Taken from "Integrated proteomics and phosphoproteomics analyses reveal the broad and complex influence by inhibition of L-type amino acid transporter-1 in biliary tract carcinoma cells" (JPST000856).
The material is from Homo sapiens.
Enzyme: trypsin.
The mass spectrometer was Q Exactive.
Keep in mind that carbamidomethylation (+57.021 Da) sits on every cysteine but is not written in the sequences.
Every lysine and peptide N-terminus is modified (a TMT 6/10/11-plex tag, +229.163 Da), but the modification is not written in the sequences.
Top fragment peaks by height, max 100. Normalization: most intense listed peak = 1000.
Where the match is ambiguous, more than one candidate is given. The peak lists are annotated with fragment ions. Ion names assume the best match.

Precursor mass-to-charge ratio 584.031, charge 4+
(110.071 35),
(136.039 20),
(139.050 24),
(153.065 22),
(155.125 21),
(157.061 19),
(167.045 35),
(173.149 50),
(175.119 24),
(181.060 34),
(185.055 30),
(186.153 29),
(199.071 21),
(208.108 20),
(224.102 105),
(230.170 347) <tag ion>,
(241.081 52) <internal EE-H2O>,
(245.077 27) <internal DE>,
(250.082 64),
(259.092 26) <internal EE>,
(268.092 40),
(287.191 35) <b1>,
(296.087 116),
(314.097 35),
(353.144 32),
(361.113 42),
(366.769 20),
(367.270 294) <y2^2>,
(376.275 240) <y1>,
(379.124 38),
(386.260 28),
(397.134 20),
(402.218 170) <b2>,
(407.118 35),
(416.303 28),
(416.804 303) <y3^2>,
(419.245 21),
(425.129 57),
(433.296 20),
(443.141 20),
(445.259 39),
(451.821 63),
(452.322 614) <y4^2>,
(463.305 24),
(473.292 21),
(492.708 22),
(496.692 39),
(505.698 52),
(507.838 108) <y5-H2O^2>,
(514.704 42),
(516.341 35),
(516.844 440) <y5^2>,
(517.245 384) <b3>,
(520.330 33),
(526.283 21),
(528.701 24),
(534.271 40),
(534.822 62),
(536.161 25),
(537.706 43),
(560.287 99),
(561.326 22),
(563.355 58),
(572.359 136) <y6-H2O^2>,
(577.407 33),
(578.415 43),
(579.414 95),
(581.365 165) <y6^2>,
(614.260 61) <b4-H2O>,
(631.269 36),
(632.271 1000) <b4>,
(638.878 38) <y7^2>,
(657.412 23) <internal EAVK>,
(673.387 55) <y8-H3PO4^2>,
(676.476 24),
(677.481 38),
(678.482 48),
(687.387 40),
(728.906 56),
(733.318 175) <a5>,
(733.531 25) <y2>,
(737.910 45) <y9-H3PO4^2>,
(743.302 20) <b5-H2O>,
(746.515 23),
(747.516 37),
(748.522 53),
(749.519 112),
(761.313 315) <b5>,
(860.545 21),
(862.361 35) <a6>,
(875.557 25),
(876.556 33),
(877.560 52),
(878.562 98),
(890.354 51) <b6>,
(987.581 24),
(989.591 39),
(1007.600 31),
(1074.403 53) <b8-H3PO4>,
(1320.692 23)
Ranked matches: {"GDDDEES(+79.97)DEEAVKK": "very high"}
Elemental formula: C85[13C]12H157N19[15N]3O41P; Bond coverage: 13 of 13; Protein match: U4/U6 small nuclear ribonucleoprotein Prp3 (PRPF3, O43395); Location: 613-626; Taxon: Homo sapiens; Neutral mass: 2332.095 Da; Order taken from the database: none